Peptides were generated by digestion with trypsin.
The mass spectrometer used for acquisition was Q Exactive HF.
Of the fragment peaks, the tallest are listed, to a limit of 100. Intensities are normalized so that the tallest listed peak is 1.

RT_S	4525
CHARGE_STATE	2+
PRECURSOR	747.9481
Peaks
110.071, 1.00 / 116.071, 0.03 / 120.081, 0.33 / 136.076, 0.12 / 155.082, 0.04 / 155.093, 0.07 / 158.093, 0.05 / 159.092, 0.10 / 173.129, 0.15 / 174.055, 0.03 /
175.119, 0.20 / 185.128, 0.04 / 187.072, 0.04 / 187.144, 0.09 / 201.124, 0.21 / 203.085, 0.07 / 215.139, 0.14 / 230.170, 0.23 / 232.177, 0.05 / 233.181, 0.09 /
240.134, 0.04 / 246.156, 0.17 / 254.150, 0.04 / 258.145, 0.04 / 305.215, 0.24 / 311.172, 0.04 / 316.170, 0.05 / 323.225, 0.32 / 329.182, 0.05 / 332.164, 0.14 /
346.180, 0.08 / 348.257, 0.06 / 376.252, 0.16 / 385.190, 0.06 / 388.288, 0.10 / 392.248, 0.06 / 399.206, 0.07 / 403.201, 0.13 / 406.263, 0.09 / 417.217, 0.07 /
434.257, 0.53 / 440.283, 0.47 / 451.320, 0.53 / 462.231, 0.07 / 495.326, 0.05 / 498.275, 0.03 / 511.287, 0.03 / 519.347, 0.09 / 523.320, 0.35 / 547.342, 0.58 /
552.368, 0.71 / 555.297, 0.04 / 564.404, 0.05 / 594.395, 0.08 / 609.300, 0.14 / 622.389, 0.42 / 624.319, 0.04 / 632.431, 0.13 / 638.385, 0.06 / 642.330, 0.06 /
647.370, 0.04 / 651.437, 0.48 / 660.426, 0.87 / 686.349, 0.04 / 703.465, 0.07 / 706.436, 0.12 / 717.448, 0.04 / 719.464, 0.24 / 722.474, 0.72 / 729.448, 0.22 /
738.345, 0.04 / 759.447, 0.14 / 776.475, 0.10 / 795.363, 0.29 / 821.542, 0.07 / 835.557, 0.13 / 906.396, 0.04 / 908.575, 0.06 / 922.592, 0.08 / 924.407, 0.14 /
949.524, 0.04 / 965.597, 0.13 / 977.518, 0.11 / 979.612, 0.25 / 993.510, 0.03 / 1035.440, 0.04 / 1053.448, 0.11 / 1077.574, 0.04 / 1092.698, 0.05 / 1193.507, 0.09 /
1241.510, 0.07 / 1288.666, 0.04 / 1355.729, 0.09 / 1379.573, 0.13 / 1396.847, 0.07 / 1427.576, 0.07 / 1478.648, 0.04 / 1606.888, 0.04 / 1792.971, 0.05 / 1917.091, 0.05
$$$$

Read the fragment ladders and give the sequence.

For the precursor at m/z 747.9481 in charge state 2+, the neutral mass is 1493.882 Da.

The y-ion series, read from the C-terminus, with a start of 19.018 (water plus a proton):
y1 451.320: +432.302 = K(+304.21)
y2 552.368: +101.048 = T
y3 651.437: +99.069 = V
y4 722.474: +71.037 = A
y5 835.557: +113.083 = L/I
y6 922.592: +87.035 = S
y7 979.612: +57.020 = G
y8 1092.698: +113.086 = L/I
Taking the last y ion from MH+ leaves 402.19 = a gap that this step does not resolve

b series, read from the N-terminus, starting from a proton (1.007):
b2 201.124: +200.117 = a gap that fits L/I + S, or T + V (order open)
b3 332.164: +131.040 = M
b4 403.201: +71.037 = A

Putting the steps together: <200.117>MALGSLAVTK[TMTpro]. This is not a full sequence. L is written for L/I.

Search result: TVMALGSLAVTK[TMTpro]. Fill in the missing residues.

200.117: TV, 200.116 by calculation
The peptide's calculated mass is 1493.881 Da.

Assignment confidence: very strong
Fragment assignments:
mz,ion
173.129,a2
201.124,b2
240.134,internal LGS-H2O
258.145,internal LGS
305.215,tag ion
316.170,internal MAL
329.182,internal ALGS
332.164,b3
385.190,b4-H2O
403.201,b4
451.320,y1
498.275,b5-H2O
552.368,y2
555.297,b6-H2O
642.330,b7-H2O
651.437,y3
722.474,y4
835.557,y5
922.592,y6
979.612,y7
1092.698,y8